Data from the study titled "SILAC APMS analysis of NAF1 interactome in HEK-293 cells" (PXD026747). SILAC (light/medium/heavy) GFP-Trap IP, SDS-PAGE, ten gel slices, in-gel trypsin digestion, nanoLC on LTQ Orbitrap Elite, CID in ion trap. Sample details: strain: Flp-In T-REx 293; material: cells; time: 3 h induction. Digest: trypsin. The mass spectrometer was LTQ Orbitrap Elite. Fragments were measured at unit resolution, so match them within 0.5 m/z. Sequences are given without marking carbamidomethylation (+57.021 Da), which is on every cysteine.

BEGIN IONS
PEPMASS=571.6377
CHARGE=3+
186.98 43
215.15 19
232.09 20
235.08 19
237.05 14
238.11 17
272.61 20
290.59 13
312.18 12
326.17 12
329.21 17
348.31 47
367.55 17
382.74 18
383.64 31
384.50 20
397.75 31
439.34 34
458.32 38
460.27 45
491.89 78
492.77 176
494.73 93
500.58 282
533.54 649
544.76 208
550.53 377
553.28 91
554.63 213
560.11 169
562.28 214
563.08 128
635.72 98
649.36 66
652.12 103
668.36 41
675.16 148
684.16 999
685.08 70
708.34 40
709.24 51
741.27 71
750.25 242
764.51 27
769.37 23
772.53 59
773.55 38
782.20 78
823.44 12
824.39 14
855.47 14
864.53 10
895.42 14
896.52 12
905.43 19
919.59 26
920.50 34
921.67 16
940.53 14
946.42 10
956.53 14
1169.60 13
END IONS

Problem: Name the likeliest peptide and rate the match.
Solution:
  DVK[Label:2H(4)]PHNVM[Oxidation]IDHQQK[Label:2H(4)], probability 0.99

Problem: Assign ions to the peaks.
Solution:
m/z 772.53: y_6
m/z 919.59: y_7
m/z 460.27: y_7++
m/z 635.72: y_10++
m/z 684.16: y_11++
m/z 750.25: y_12++
m/z 500.58: y_12+++
m/z 533.54: y_13+++
m/z 348.31: b_6++
m/z 397.75: b_7++
m/z 1169.60: b_10
m/z 782.20: b_13++
m/z 186.98: a_2
m/z 553.28: a_5
m/z 675.16: y_11-H2O++ or y_11-NH3++
m/z 773.55: y_6 isotope

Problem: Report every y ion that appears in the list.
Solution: y6, y7, y10, y11, y12 and y13.